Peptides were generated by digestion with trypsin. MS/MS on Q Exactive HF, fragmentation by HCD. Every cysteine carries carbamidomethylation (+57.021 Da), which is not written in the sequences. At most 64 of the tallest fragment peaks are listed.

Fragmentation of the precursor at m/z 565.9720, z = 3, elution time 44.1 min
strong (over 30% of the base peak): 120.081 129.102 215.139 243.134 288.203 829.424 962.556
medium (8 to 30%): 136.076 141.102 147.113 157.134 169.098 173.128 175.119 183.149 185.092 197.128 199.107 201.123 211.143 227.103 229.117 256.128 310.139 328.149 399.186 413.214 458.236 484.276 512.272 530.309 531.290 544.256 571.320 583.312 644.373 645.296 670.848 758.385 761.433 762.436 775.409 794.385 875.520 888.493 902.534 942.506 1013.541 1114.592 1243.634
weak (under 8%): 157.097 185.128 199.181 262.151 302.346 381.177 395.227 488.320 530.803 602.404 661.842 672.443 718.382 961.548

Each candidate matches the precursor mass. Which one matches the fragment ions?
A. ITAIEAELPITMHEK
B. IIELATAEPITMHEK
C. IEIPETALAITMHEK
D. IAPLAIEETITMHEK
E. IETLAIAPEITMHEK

C. Matching b and y ions: 7 for A, 7 for B, 12 for C, 7 for D and 7 for E.

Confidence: 0.99
Peak identities:
* 129.10 = y1-H2O
* 147.11 = y1
* 215.14 = a2
* 243.13 = b2
* 310.14 = int PET-H2O
* 328.15 = int PET
* 399.19 = int PETA
* 413.21 = y3
* 512.27 = int PETAL
* 544.26 = y4
* 583.31 = int PETALA
* 645.30 = y5
* 661.84 = y12-H2O^2
* 670.85 = y12^2
* 718.38 = y13-H2O^2
* 758.39 = y6
* 829.42 = y7
* 942.51 = y8
* 1013.54 = y9
* 1114.59 = y10
* 1243.63 = y11